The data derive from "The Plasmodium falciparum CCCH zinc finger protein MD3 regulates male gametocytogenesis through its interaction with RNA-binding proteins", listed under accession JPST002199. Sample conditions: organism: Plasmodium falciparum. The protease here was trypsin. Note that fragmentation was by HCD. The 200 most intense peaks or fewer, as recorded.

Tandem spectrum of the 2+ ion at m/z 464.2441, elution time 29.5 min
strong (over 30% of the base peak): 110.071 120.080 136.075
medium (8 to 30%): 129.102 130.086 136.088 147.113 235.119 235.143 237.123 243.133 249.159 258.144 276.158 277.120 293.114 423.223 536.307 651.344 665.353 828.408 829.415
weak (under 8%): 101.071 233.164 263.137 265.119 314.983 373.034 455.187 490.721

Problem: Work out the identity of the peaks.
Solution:
* 147.113 = y1 +K
* 276.158 = y2 +E
* 423.223 = y3 +F
* 536.307 = y4 +L
* 665.353 = y5 +E
* 828.408 = y6 +Y
* 263.137 = b2 +VY
* 129.102 = y1-H2O
* 130.086 = y1-NH3
* 258.144 = y2-H2O
* 235.143 = a2
* 243.133 = int. EL
* 265.119 = int. YE-CO
* 277.120 = int. FE
* 293.114 = int. YE
* 120.080 = immonium F
* 136.075 = immonium Y
* 829.415 = y6 M+1

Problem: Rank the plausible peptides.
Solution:
* VYELFEK (confident, 98%)

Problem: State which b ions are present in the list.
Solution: b2.

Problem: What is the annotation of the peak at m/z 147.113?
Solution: The signal at m/z 147.113 corresponds to y1, namely the last residue (K), charge 1+.